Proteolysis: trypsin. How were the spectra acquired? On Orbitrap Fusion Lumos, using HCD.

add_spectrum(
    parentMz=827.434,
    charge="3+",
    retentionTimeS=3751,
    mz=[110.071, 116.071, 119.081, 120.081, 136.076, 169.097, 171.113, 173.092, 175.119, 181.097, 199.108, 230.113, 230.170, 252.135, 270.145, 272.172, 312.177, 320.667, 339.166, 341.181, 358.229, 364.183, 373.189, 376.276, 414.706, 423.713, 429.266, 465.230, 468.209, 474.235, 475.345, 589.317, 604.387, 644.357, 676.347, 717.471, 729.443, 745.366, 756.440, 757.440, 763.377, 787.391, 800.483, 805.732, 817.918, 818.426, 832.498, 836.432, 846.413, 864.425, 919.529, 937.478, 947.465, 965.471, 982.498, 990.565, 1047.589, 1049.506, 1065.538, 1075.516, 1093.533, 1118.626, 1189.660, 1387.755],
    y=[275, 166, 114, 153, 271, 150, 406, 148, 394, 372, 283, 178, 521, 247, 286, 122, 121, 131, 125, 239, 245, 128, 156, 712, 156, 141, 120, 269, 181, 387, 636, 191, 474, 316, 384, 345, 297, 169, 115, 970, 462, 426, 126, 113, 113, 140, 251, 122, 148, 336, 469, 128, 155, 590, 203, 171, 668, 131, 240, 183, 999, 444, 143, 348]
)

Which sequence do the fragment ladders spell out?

The 3+ precursor at m/z 827.434 corresponds to a neutral mass of 2479.280 Da.

Start at 19.018 (water plus a proton) and follow the y series from the C-terminus:
y1 376.276: +357.258 = K(+229.16)
y2 475.345: +99.069 = V
y3 604.387: +129.042 = E
y4 717.471: +113.084 = L/I
y5 832.498: +115.027 = D
y6 919.529: +87.031 = S
y7 990.565: +71.036 = A
y8 1047.589: +57.024 = G
y9 1118.626: +71.037 = A
y10 1189.660: +71.034 = A
y12 1387.755: +198.095 = a gap that fits P + T (order open)
Gap between the last y ion and the whole peptide (MH+): 1092.53 = residues left unassigned

b ions read from the N-terminal end; the starting point is a proton (1.007):
b 589.317: +588.310 = residues left unassigned
b 676.347: +87.030 = S
b 763.377: +87.030 = S
b 864.425: +101.048 = T
b 965.471: +101.046 = T
b 1093.533: +128.062 = Q

Result: {588.310}SSTTQ{198.095}AAGASDLEVK[TMT6plex], incomplete where a mass is shown. L stands for leucine or isoleucine, which have the same mass.

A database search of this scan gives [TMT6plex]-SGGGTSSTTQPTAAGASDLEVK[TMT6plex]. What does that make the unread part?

Gap 588.310 -> [TMT6plex]-SGGGT (588.307)
Gap 198.095 -> PT (198.100)
Total: 2479.281 Da calculated, 2479.280 Da from the precursor.

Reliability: 99%
Peak assignments: 376.276 = y1 | 475.345 = y2 | 604.387 = y3 | 717.471 = y4 | 832.498 = y5 | 919.529 = y6 | 990.565 = y7 | 1047.589 = y8 | 1118.626 = y9 | 1189.660 = y10 | 1387.755 = y12 | 589.317 = b5 | 676.347 = b6 | 763.377 = b7 | 864.425 = b8 | 965.471 = b9 | 1093.533 = b10 | 745.366 = b7-H2O | 846.413 = b8-H2O | 947.465 = b9-H2O | 1075.516 = b10-H2O | 836.432 = a8 | 937.478 = a9 | 1065.538 = a10 | 171.113 = int. PT-CO | 173.092 = int. TA | 181.097 = int. PT-H2O | 199.108 = int. PT | 230.113 = int. TQ | 252.135 = int. PTA-H2O | 270.145 = int. PTA | 341.181 = int. PTAA | 230.170 = intact tag